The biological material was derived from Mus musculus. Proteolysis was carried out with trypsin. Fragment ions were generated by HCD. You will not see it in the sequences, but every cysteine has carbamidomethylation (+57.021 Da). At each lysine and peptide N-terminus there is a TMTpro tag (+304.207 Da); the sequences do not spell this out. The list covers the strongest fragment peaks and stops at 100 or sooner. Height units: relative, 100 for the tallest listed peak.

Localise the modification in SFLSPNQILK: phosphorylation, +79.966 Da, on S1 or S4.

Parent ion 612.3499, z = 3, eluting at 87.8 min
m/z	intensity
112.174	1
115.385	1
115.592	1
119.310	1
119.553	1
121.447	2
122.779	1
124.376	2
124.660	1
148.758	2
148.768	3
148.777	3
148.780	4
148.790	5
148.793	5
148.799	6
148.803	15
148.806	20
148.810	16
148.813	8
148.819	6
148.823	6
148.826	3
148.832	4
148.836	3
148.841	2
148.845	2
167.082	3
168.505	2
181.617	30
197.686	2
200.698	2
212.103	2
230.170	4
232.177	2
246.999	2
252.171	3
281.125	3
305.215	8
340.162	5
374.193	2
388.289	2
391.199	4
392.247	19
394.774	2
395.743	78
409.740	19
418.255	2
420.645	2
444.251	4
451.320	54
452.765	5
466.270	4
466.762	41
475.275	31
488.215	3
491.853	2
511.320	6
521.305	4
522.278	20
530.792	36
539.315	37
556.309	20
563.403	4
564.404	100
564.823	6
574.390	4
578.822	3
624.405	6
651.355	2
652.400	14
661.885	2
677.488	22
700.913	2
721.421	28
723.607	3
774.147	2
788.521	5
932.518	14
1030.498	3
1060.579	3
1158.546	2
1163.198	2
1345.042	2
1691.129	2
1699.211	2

Localization to S4 is in line with b1 at 392.247, b2 at 539.315 and b3 at 652.400; localization to S1 is not. Assigned site S4: SFLS[+79.9663]PNQILK.

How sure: high, 99%
Ion assignments: 305.215 (tag ion); 340.162 (int. PNQ); 392.247 (b1); 451.320 (y1); 511.320 (a2); 521.305 (b2-H2O); 539.315 (b2); 564.404 (y2); 624.405 (a3); 652.400 (b3); 677.488 (y3); 721.421 (b4-H3PO4); 788.521 (y4-NH3); 932.518 (b6-H3PO4); 1030.498 (b6); 1060.579 (b7-H3PO4); 1158.546 (b7)